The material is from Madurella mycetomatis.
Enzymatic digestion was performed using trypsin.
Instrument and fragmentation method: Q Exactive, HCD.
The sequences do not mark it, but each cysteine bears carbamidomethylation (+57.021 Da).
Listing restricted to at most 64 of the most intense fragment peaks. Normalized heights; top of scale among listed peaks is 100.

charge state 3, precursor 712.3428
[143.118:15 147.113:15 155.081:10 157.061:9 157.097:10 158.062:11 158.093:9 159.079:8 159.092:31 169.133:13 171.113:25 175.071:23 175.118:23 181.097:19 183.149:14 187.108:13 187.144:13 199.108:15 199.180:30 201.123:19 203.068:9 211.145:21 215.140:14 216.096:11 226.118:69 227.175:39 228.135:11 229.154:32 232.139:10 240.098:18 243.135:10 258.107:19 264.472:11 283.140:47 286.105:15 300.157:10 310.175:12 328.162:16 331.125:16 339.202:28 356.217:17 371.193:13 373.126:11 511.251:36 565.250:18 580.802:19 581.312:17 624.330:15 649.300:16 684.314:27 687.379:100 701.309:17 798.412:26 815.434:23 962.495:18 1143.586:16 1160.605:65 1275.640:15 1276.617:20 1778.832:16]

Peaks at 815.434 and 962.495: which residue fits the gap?
The residue mass of phenylalanine (F) is 147.068, which matches the gap of 147.061.

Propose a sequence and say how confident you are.
DSTDNTILDPTFQPTKEGR [very likely, 90%]

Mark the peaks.
175.118 = y1, 232.139 = y2, 181.097 = y3^2, 687.379 = y6, 815.434 = y7, 962.495 = y8, 1160.605 = y10, 580.802 = y10^2, 1275.640 = y11, 203.068 = b2, 158.093 = y1-NH3, 798.412 = y7-NH3, 1143.586 = y10-NH3, 286.105 = b3-H2O, 175.071 = a2, 331.125 = TDN internal